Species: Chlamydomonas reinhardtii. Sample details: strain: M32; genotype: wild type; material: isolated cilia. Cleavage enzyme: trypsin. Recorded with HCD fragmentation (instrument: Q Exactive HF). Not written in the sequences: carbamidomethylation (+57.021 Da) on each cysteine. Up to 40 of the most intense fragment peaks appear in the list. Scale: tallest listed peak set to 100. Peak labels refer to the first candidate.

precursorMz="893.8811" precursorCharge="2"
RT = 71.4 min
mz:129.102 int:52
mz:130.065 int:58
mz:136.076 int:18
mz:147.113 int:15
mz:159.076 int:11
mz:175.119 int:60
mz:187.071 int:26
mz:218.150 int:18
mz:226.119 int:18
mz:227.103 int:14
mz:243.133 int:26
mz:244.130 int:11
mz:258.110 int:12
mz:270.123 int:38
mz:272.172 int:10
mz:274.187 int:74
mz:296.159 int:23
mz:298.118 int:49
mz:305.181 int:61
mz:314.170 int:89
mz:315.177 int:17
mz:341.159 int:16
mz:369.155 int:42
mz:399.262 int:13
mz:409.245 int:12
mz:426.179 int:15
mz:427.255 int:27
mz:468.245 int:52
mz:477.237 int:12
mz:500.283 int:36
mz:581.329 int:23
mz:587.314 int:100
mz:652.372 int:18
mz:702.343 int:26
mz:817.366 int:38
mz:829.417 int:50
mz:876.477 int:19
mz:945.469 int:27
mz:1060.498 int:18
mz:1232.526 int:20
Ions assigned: int GE-CO at 159.076 | y1 at 175.119 | int GE at 187.071 | int PE at 227.103 | int DK at 244.130 | int AGE at 258.110 | a2 at 270.123 | y2 at 274.187 | b2 at 298.118 | a3 at 341.159 | b3 at 369.155 | b4 at 426.179 | y4 at 500.283 | y5 at 587.314 | y6 at 702.343 | y7 at 817.366 | y8 at 945.469 | y9 at 1060.498 | y11 at 1232.526
Sequences that fit:
- [Gln->pyro-Glu]-QWAGEGDDKDDSPEVR, probability 99%
Chemical formula: C74H107N21O31; Error: +1.9 ppm; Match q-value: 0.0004; Observed mass: 1785.748 Da